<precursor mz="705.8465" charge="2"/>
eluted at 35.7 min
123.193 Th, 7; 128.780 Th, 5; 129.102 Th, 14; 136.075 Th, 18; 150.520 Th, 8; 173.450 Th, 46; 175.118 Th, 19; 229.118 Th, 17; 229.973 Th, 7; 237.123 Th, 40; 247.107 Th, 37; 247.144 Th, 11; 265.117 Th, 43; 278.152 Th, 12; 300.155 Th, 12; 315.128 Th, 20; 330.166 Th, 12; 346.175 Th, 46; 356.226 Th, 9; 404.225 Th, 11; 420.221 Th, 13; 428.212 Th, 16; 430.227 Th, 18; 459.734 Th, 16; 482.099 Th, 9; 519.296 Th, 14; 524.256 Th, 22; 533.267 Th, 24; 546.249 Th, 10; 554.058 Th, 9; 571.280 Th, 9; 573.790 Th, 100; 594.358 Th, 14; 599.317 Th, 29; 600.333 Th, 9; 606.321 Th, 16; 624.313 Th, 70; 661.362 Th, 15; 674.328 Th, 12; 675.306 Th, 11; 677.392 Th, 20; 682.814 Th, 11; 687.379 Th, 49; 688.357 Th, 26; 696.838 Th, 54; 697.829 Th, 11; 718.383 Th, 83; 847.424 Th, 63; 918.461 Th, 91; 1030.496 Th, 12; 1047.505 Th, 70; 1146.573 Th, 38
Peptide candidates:
1. YTVEAEGKEQTR - 0.99
Mods: none | Elemental formula: C59H95N17O23 | Theoretical neutral mass: 1409.6787 Da | Precursor error: -0.2 ppm | Matched intensity: 66% | Neutral mass: 1409.678 Da
Peak labels:
175.118 y1 +R
404.225 y3 +QT
533.267 y4 +E
661.362 y5 +K
718.383 y6 +G
847.424 y7 +E
918.461 y8 +A
459.734 y8²⁺
1047.505 y9 +E
524.256 y9²⁺
1146.573 y10 +V
573.790 y10²⁺
624.313 y11²⁺ +T
265.117 b2 +YT
247.107 b2-H2O
346.175 b3-H2O
237.123 a2
696.838 parent-H2O²⁺
229.118 internal VE
300.155 internal VEA
330.166 internal TVE
136.075 imm Y

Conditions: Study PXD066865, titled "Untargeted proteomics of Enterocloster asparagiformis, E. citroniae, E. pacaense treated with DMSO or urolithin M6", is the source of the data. The sample: material: cell lysate; treatment: vehicle (DMSO); time: 4 h. Proteins were subjected to digestion with trypsin. The instrument was Orbitrap Fusion.